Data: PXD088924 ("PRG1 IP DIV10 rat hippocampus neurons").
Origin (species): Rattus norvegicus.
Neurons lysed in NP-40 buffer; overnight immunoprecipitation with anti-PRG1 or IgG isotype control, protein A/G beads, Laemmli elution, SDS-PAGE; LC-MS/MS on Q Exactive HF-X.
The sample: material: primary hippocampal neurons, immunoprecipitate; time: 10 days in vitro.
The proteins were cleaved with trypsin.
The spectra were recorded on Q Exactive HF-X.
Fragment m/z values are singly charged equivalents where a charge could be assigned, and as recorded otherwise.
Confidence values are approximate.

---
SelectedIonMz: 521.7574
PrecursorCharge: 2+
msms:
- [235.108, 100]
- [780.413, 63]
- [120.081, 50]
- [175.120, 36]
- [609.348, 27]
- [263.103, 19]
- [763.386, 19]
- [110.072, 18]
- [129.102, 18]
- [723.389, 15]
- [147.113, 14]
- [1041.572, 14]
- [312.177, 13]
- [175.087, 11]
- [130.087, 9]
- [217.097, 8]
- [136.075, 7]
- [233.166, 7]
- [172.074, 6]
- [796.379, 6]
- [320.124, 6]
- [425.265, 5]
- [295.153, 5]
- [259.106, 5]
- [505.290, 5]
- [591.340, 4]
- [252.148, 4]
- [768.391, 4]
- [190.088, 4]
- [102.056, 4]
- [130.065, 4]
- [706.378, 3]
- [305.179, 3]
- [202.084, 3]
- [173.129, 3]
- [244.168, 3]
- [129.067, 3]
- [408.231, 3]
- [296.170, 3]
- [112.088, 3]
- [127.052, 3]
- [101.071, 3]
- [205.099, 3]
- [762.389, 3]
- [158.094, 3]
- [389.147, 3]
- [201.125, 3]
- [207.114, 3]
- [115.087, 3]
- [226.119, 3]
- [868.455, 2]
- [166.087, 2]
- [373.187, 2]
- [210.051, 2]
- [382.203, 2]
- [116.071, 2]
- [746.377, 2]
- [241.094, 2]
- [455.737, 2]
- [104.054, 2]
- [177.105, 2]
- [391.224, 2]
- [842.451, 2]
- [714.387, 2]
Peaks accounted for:
  110.072 H immonium
  112.088 R-NH3 immonium
  120.081 F immonium
  158.094 y1-NH3
  172.074 int(GN)
  175.120 y1
  202.084 int(NS)
  205.099 int(FG)
  235.108 a2
  241.094 int(GNS-H2O)
  259.106 int(GNS)
  263.103 b2
  295.153 y2-NH3
  296.170 y5-H2O(2+)
  305.179 y5(2+)
  312.177 y2
  320.124 b3
  382.203 y7-NH3(2+)
  408.231 y3-NH3
  425.265 y3
  455.737 y8-NH3(2+)
  505.290 y4-NH3
  591.340 y5-H2O
  609.348 y5
  723.389 y6
  762.389 y7-H2O
  763.386 y7-NH3
  780.413 y7
Match: DFGNSPLHR
ID confidence: near certain
Also possible: none close
Calculated monoisotopic mass: 1041.4992 Da | Intensity explained: 72% | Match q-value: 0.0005 | Protein's organism: Rattus norvegicus | Order not shown by the fragments: D1-F2, S5-P6